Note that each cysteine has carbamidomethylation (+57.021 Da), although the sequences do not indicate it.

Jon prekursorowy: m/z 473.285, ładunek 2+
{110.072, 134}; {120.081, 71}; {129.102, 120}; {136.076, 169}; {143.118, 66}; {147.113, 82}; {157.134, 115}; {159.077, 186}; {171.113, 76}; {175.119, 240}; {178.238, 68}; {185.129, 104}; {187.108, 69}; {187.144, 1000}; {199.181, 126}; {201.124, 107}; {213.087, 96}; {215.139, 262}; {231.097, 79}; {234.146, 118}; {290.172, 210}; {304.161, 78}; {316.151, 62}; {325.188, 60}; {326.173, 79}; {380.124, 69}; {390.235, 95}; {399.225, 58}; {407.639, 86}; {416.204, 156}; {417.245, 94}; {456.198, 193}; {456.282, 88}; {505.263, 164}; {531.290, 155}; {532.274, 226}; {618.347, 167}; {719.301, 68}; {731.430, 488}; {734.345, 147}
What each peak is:
ion	m/z
y1	147.11
y2	234.15
y4	390.24
y5	505.26
y6	618.35
y7	731.43
b2	215.14
y1-H2O	129.10
y4-NH3++	187.11
a2	187.14
internal LIDG	399.23
Candidates:
1) TILIDGVSK (50%)
2) TIIIDGVSK (50%)
I/L variants: identical fragment masses.
Precursor neutral mass: 944.555 Da

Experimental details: Source species: Moorella thermoacetica ATCC 39073. Conditions of this sample: strain: ATCC 39073. Digestion: trypsin. Instrument: Orbitrap Fusion Lumos (fragmentation by HCD).